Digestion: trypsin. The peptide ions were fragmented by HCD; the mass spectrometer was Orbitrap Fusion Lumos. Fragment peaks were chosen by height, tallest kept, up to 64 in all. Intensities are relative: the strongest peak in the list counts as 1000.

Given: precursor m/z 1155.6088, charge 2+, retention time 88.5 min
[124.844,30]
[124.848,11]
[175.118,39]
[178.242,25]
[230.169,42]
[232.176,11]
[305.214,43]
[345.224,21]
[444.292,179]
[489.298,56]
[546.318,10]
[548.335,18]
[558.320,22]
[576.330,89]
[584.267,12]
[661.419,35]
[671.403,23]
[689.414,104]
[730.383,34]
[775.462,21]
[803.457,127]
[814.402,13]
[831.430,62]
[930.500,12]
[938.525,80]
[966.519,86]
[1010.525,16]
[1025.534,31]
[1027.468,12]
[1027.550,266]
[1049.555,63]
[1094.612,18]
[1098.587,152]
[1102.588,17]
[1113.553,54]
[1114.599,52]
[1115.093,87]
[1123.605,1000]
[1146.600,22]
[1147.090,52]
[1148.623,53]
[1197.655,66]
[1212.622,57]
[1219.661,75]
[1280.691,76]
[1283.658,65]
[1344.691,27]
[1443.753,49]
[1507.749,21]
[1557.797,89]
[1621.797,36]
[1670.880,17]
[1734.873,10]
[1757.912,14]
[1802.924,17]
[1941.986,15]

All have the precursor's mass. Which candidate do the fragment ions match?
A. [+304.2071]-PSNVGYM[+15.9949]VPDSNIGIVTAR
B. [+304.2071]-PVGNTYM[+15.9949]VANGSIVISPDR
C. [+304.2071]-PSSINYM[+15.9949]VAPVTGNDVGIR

C.

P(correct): 99%
Ions assigned:
mz,ion
175.118,y1 +R
345.224,y3 +GI
444.292,y4 +V
730.383,y7 +GND
831.430,y8 +T
930.500,y9 +V
1027.550,y10 +P
1098.587,y11 +A
1197.655,y12 +V
1344.691,y13 +M[+15.9949]
1507.749,y14 +Y
1621.797,y15 +N
1734.873,y16 +I
489.298,b2 +[+304.2071]-PS
576.330,b3 +S
689.414,b4 +I
803.457,b5 +N
966.519,b6 +Y
1113.553,b7 +M[+15.9949]
1212.622,b8 +V
1283.658,b9 +A
814.402,y8-NH3
1010.525,y10-NH3
1280.691,y13-CH4SO
1443.753,y14-CH4SO
1557.797,y15-CH4SO
1670.880,y16-CH4SO
1757.912,y17-CH4SO
558.320,b3-H2O
671.403,b4-H2O
1049.555,b7-CH4SO
1148.623,b8-CH4SO
1219.661,b9-CH4SO
1802.924,b15-CH4SO
548.335,a3
661.419,a4
775.462,a5
938.525,a6
1123.605,p-CH4SO(2+)
1146.600,p-H2O(2+)
1147.090,p-NH3(2+)
584.267,internal PVTGND
305.214,intact tag